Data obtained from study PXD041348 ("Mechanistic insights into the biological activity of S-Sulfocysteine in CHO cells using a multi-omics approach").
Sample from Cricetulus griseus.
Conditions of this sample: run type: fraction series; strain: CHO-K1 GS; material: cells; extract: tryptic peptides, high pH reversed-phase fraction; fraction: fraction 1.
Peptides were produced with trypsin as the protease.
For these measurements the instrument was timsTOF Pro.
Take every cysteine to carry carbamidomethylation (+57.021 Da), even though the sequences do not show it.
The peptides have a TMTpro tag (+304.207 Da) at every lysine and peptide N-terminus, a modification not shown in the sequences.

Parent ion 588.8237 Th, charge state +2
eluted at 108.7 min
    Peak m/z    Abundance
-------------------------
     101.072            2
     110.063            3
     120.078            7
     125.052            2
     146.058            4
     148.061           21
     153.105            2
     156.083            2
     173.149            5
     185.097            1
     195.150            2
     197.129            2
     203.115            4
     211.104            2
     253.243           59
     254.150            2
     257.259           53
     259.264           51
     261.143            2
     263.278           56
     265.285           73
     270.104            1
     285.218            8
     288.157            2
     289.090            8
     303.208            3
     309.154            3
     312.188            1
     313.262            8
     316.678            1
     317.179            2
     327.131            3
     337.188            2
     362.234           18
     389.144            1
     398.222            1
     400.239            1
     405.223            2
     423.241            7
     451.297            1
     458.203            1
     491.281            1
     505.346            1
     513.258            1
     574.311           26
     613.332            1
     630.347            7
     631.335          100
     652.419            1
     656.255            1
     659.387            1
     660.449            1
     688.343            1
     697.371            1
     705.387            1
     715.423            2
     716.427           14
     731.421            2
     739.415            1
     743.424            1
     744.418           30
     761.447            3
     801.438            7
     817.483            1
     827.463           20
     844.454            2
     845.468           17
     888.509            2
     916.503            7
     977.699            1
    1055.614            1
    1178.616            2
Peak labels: b4 at 631.335; b5 at 744.418; b3 at 574.311; y1 at 148.061; b6-H2O at 827.463; b1 at 362.234; b6 at 845.468; a5 at 716.427; b7 at 916.503; a7 at 888.509; y2 at 261.143; b4-H2O at 613.332
Likeliest peptide: GPDGLTALE - 0.99
Mods: only the fixed ones; Calculated mass: 1175.6359 Da; Intensity explained: 38%; Backbone bonds with an ion: 7 of 8; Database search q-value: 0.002; Source protein: Myotrophin (Mtpn, A0A8C2QDS1); Organism: Cricetulus griseus; Termini: one end was not made by the enzyme